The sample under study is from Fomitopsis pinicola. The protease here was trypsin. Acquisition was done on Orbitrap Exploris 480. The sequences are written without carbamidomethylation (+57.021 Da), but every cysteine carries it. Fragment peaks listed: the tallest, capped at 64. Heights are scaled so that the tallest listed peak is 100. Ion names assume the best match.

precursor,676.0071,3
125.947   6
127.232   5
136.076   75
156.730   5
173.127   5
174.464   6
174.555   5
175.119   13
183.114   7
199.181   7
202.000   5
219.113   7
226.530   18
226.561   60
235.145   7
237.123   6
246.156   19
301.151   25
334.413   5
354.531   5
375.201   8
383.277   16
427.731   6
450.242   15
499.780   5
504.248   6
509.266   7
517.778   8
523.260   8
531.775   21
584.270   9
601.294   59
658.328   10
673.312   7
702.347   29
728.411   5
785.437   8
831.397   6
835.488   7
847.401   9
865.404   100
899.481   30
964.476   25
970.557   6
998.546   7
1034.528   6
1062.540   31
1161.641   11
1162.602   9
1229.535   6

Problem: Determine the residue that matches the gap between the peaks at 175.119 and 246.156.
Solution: Between the peaks lies a gap of 71.037, matching alanine (A), for which the residue mass is 71.037.

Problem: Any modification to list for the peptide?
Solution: Yes. The peptide carries the following: oxidation on M6.

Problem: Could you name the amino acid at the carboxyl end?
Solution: Arginine (R).

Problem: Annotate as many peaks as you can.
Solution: 865.404 is y7 | 136.076 is immonium Y | 601.294 is y5 | 1062.540 is b9 | 899.481 is b8 | 702.347 is y6 | 964.476 is y8 | 301.151 is y5^2+ | 531.775 is b9^2+ | 246.156 is y2 | 383.277 is b3 | 450.242 is b8^2+ | 175.119 is y1 | 584.270 is y5-NH3 | 847.401 is y7-H2O | 785.437 is b7 | 375.201 is y3 | 523.260 is b9-NH3^2+ | 998.546 is b9-CH4SO | 199.181 is a2 | 728.411 is b6

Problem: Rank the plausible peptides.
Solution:
1. LLRPTM[+15.9949]GNYVYTPEEAR (very strong, 99%)

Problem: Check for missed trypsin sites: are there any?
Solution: None were missed.